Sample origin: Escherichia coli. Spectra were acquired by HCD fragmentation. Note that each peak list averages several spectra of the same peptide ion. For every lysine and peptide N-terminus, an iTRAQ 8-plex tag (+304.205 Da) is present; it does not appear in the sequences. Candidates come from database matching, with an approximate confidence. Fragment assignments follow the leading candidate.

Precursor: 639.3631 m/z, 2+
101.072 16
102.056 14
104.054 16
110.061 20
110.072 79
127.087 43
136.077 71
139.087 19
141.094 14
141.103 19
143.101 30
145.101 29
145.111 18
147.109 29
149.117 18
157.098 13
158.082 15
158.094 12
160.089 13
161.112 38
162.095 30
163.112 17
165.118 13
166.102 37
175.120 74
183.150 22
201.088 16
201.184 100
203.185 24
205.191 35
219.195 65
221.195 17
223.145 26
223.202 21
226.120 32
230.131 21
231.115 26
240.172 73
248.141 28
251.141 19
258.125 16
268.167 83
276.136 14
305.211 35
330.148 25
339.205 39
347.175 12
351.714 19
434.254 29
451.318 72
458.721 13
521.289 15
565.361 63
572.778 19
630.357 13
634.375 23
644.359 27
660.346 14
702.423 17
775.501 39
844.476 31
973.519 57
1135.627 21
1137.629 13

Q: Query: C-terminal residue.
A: Arginine, R.

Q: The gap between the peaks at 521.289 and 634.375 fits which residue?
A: Observed 113.086, residue mass 113.084, matched to leucine or isoleucine (L/I).

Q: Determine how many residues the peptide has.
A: Peptide length = 8 residues.

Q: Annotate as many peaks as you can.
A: 175.120 y(1) | 644.359 y(5) | 844.476 y(7) | 434.254 b(1) | 521.289 b(2) | 634.375 b(3) | 158.094 y(1)-17 | 630.357 p-18^2 | 101.072 immonium Q | 102.056 immonium E | 104.054 immonium M | 305.211 cleaved tag

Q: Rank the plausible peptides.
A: ESLPQMLR 99%